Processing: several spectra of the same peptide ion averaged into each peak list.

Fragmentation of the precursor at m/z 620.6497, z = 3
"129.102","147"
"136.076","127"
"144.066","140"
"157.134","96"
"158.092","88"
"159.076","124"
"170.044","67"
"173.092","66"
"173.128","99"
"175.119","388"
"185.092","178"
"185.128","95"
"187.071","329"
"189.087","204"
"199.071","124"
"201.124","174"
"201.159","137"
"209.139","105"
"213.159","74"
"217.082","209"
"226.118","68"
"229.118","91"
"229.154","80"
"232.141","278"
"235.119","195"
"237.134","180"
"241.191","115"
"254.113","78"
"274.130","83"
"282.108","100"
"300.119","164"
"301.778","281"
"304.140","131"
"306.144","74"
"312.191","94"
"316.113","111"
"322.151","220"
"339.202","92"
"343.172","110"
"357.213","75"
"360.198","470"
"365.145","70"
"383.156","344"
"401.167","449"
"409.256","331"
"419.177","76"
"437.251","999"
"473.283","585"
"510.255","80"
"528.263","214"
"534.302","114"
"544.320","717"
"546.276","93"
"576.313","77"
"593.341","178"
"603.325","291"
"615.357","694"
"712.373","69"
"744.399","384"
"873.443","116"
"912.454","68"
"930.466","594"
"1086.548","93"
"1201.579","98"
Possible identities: {"DTTT(+14.02)IIDGVGEEAAIQGR": 0.99}
Monoisotopic mass: 1858.9272 Da
Backbone bonds with an ion: 12 of 17
Labelled peaks:
  157.134 internal AI-28
  158.092 y1-17
  159.076 internal GE-28
  175.119 y1
  185.128 internal AI
  187.071 internal GE
  189.087 a2
  199.071 b2-18
  201.124 internal ID-28
  201.159 internal T(+14.02)I-28
  217.082 b2
  229.118 internal ID
  229.154 internal T(+14.02)I
  232.141 y2
  300.119 b3-18
  316.113 internal GEE
  343.172 y3-17
  360.198 y3
  401.167 internal EEAA
  473.283 y4
  528.263 b5-18
  544.320 y5
  546.276 b5
  615.357 y6
  744.399 y7
  873.443 y8
  930.466 parent(2+)
  1086.548 y11
  1201.579 y12

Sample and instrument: Species: Escherichia coli. The method of fragmentation was HCD.